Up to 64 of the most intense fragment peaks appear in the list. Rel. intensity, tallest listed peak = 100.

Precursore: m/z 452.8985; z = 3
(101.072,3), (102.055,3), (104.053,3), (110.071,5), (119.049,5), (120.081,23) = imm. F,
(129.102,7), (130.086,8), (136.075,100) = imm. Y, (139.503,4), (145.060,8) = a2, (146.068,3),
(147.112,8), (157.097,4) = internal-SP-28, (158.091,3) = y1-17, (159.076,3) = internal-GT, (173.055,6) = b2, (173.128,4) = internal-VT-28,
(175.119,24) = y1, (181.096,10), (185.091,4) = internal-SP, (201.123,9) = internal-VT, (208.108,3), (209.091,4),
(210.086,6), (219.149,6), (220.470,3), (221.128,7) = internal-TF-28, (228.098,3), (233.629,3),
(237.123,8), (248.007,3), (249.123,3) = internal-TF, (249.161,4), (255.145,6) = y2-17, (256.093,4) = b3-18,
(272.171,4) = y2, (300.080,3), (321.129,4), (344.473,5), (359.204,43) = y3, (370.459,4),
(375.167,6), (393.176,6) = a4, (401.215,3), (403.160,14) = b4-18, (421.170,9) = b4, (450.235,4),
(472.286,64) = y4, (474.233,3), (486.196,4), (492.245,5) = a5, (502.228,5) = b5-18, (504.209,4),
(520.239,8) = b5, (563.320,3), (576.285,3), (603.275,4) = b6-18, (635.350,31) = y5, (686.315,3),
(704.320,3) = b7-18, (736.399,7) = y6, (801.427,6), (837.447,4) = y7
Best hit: N[+0.9840]GTFVTTYLSPR (prob. 99%)
Modified residues: deamidation on N1; Formula: C61H93N15O20; Mass error: +1.1 ppm; Cleavages seen: 9 of 11; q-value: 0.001; Protein match: Phosphatidylserine decarboxylase proenzyme (psd, P0A8K3); Location: 130-141; Residues whose order the peaks leave open: N1-G2, T3-F4

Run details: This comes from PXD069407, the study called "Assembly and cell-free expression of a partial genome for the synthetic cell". Conditions of this sample: material: cell-free expression reaction (PURE system); time: 16 h at 37 °C; extract: tryptic digest. Enzyme used for proteolysis: trypsin. The instrument was Q Exactive.